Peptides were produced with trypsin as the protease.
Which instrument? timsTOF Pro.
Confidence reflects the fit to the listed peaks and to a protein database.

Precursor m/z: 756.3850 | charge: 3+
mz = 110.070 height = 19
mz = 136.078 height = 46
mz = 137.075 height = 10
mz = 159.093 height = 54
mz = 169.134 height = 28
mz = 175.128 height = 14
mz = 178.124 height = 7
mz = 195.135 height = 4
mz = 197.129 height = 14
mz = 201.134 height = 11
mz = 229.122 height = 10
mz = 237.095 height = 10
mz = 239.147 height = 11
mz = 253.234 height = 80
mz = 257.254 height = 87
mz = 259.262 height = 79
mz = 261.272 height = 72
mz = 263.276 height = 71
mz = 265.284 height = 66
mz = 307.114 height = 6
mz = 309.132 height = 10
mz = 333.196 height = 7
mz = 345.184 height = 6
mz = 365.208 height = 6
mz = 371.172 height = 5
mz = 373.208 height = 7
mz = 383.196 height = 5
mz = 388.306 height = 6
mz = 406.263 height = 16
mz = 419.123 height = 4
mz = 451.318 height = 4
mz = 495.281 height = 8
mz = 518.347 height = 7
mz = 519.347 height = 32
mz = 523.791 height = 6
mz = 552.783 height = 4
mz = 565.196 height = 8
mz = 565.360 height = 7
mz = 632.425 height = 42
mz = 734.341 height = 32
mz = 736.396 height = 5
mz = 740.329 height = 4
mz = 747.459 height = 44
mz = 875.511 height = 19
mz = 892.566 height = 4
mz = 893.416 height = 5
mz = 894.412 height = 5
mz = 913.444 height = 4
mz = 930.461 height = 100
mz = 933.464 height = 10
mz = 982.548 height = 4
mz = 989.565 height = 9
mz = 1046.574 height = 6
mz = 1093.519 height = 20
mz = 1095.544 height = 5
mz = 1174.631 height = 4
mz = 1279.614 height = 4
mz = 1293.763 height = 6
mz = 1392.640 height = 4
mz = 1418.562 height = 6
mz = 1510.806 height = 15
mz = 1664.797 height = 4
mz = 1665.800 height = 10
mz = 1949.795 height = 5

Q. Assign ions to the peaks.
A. 734.34 y(5); 930.46 y(7) +PV; 1093.52 y(8) +Y; 1392.64 y(11) +NGQ; 406.26 b(1) +[+304.2071]-T; 519.35 b(2) +L; 632.43 b(3) +L; 747.46 b(4) +D; 875.51 b(5) +Q; 989.57 b(6) +N; 1046.57 b(7) +G; 1174.63 b(8) +Q; 913.44 y(7)-NH3; 136.08 imm. Y; 159.09 imm. W

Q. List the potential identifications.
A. [+304.2071]-TLLDQNGQYPVWMNQR
Match probability: 99%

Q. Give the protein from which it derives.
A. Protein LLP homolog (Llph, G3GY09), residues 84 to 99.

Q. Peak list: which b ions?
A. b1, b2, b3, b4, b5, b6, b7 and b8.

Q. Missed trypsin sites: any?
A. It has none.